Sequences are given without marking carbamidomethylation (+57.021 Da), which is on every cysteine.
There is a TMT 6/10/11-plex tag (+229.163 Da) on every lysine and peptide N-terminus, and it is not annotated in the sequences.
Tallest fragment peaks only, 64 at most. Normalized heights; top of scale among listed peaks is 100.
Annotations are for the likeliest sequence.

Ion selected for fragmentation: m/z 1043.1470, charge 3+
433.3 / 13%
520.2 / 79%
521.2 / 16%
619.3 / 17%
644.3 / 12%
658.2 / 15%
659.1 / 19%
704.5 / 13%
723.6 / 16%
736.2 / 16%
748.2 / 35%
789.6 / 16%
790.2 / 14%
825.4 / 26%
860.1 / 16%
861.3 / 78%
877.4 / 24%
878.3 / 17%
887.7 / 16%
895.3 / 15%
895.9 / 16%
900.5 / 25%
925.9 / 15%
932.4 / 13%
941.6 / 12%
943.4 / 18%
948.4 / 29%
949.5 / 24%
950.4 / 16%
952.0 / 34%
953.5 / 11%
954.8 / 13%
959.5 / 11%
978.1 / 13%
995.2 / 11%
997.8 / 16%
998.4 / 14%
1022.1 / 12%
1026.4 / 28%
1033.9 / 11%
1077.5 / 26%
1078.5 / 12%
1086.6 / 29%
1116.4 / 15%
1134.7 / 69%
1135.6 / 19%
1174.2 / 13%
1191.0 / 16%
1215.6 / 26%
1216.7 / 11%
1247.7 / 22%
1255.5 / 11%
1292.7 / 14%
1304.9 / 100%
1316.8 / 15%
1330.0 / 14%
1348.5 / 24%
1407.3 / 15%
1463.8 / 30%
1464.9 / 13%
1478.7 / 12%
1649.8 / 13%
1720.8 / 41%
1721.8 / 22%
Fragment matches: 433.3 is y3+, 520.2 is y4+, 619.3 is y5+, 748.2 is y6+, 877.4 is y7+, 948.4 is y8+, 1077.5 is y9+, 1134.7 is y10+, 1247.7 is y11+, 704.5 is y12++, 1478.7 is y13+, 1292.7 is y23++, 658.2 is b4+, 900.5 is b6+, 1086.6 is b8+, 1215.6 is b9+, 1316.8 is b10+, 1463.8 is b11+, 1649.8 is b13+, 825.4 is b13++, 1720.8 is b14+, 861.3 is b14++, 997.8 is b16++, 1304.9 is b22++, 521.2 is y4+ isotope, 878.3 is y7+ isotope, 1078.5 is y9+ isotope, 1135.6 is y10+ isotope, 1216.7 is b9+ isotope, 1464.9 is b11+ isotope, 1721.8 is b14+ isotope
First choice: NLSNLEGEETFDAACLGEAEEVSEER (99%)
Modified residues: only the fixed ones; Calculated monoisotopic mass: 3126.4138 Da; Error: +1.7 ppm; Cleavages seen: 18 of 25; Protein: T-complex protein 1 subunit alpha (PAPYR_5916, A0ABQ8UGI0); Cleavage: one end was not made by the enzyme

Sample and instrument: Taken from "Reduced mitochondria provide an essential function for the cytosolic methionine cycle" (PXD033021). The sample was taken from Paratrimastix pyriformis. The peptides come from proteins digested with trypsin. Fragmentation was carried out by CID, with Orbitrap Fusion as the instrument. Fragment masses are of low resolution, good to about 0.5 m/z.